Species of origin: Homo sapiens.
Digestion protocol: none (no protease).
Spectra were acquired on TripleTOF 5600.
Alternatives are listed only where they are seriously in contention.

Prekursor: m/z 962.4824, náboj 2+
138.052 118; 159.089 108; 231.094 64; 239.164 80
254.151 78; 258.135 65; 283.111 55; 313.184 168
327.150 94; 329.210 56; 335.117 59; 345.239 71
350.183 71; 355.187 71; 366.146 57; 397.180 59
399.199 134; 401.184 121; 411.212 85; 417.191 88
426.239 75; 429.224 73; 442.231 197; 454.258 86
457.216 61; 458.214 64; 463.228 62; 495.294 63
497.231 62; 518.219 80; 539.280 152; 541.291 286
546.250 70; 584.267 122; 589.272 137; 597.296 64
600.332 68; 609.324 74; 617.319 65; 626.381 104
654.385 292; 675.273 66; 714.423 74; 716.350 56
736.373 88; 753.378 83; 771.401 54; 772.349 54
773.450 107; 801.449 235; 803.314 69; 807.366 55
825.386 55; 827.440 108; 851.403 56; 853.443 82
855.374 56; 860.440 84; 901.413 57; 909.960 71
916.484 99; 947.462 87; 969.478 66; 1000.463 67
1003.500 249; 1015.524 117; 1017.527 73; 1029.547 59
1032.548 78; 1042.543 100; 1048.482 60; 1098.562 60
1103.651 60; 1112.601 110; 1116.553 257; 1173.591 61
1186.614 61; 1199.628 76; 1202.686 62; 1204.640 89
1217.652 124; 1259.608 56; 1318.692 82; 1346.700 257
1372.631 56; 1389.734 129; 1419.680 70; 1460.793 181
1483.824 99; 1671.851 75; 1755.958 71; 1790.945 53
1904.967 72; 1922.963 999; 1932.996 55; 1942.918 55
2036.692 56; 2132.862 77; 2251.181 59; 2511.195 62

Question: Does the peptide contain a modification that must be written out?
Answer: Modifications to report: none.

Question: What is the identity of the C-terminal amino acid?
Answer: Residue: serine (S).

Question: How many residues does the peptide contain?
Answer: A total of 18 residues.

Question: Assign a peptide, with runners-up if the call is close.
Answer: {"SPKEVIFSDITENSATVS": "99%"}

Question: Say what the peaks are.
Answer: 654.385 b6, 541.291 b5, 1346.700 b12, 1003.500 b9, 801.449 b7, 442.231 b4, 313.184 b3, 1217.652 b11, 860.440 b16++, 1318.692 a12, 1199.628 b11-H2O, 714.423 internal PKEVIF, 609.324 b11++, 909.960 b17++, 1098.562 b10-H2O

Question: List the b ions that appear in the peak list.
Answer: b3, b4, b5, b6, b7, b9, b11, b12, b16 and b17.

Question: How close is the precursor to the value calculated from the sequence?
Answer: The mass error is +1.5 ppm, as the calculated m/z is 962.4809.

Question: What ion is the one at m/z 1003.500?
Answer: Ion: b9. m/z: 1003.500. Corresponds to the first 9 residues (SPKEVIFSD), charge 1+.

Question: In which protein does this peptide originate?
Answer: Tenascin (TNC, P24821), residues 1712 to 1729.